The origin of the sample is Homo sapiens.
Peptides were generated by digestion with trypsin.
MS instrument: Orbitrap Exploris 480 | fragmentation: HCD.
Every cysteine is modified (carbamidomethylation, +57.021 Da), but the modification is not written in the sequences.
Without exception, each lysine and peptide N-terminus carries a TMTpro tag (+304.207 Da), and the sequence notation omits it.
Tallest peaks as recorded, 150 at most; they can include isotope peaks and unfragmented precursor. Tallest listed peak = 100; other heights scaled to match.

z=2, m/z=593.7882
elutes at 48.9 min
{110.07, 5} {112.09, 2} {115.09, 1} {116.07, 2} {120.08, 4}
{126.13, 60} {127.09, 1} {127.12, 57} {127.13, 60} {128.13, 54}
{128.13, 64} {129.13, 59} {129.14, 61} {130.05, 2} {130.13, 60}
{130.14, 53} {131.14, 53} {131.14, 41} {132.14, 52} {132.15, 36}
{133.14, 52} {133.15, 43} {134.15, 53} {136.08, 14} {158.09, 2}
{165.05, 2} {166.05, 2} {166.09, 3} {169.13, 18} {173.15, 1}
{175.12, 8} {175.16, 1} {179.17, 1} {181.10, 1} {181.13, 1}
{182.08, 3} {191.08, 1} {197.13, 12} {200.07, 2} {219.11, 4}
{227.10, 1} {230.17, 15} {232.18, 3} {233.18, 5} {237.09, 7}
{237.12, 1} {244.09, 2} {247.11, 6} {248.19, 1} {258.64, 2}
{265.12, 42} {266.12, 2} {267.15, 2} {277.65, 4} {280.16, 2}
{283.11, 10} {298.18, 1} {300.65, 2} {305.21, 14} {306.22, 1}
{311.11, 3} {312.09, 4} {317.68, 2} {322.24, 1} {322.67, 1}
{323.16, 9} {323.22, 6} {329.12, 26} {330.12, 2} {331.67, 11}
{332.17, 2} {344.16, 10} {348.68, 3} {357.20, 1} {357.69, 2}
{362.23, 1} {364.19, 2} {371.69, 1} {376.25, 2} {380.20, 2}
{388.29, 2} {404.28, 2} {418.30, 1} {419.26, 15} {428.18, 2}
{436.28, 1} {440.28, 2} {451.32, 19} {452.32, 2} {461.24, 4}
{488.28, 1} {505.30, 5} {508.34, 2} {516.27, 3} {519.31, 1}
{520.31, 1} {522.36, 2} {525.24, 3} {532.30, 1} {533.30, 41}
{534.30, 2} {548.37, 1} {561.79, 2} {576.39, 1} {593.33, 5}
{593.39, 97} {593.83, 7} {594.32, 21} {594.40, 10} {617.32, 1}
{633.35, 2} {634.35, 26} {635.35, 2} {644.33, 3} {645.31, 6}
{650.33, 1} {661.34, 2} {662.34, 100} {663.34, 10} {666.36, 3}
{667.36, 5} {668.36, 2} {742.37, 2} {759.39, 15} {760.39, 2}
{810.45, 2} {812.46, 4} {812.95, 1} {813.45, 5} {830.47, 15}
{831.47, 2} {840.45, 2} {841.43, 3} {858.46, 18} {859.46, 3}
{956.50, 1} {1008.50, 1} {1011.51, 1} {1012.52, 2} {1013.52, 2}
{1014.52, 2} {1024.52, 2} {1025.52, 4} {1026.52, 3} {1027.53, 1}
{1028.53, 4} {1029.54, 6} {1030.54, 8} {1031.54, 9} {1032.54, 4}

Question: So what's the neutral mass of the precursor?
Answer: 1185.562 Da. Working: subtract the proton mass 1.00728 from the m/z, then multiply by 2.

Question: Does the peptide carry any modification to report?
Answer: Yes, report oxidation on M6.

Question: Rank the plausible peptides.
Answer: NNEPVM[+15.9949]Y
How sure: almost certain, 99%

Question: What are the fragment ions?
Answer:
  662.34 b3
  128.13 reporter ion
  129.14 reporter ion
  130.13 reporter ion
  127.13 reporter ion
  126.13 reporter ion
  129.13 reporter ion
  127.12 reporter ion
  128.13 reporter ion
  134.15 reporter ion
  131.14 reporter ion
  130.14 reporter ion
  132.14 reporter ion
  133.14 reporter ion
  133.15 reporter ion
  265.12 y2-CH4SO
  131.14 reporter ion
  533.30 b2
  132.15 reporter ion
  329.12 y2
  634.35 a3
  169.13 internal PV-CO
  858.46 b5
  759.39 b4
  419.26 b1
  830.47 a5
  136.08 immonium Y
  305.21 whole tag
  197.13 internal PV
  344.16 internal PVM[+15.9949]
  663.34 b3 isotope
  645.31 b3-NH3
  505.30 a2
  461.24 y4-CH4SO
  311.11 y2-H2O
  525.24 y4
  841.43 b5-NH3
  516.27 b2-NH3
  644.33 b3-H2O
  182.08 y1
  859.46 b5 isotope
  831.47 a5 isotope
  635.35 a3 isotope
  561.79 precursor-CH4SO++
  534.30 b2 isotope
  742.37 b4-NH3
  760.39 b4 isotope
  840.45 b5-H2O
  266.12 y2-CH4SO isotope
  428.18 y3
  330.12 y2 isotope
  244.09 internal NE
  364.19 y3-CH4SO
  306.22 whole tag isotope
  227.10 internal EP

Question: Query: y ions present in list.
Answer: y1, y2, y3 and y4.

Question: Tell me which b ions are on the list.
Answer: b1, b2, b3, b4 and b5.

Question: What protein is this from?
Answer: Collagen alpha-1(VIII) chain (COL8A1, P27658), residues 681 to 687.